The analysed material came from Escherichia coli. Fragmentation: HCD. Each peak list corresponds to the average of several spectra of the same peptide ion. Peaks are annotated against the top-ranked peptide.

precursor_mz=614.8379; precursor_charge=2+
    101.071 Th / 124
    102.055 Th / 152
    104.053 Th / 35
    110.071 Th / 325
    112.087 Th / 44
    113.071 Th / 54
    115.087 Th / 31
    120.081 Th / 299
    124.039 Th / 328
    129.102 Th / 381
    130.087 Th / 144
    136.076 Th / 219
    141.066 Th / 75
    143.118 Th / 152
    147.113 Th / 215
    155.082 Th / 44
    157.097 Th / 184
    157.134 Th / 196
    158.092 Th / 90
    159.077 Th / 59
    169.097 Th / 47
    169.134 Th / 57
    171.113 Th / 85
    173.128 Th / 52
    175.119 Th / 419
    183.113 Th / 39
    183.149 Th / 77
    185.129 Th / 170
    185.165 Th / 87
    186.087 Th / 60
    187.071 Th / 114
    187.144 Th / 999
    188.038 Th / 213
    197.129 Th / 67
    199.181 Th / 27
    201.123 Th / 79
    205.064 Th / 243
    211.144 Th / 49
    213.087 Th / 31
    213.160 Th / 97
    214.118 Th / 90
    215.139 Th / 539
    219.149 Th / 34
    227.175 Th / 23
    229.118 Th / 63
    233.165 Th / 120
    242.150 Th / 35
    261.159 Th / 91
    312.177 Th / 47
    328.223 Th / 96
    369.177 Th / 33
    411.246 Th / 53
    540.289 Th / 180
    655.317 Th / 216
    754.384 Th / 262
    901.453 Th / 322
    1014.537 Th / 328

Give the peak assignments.
175.12 y(1) | 312.18 y(2) | 411.25 y(3) | 540.29 y(4) | 655.32 y(5) | 754.38 y(6) | 901.45 y(7) | 1014.54 y(8) | 215.14 b(2) | 328.22 b(3) | 158.09 y(1)-NH3 | 197.13 b(2)-H2O | 187.14 a(2) | 199.18 int IL-CO | 201.12 int EV-CO | 227.18 int IL | 229.12 int EV | 233.17 int LF-CO | 261.16 int LF | 102.06 immonium E | 110.07 immonium H | 112.09 immonium R-NH3 | 120.08 immonium F

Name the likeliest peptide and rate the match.
TILFVDEVHR
ID confidence: 0.99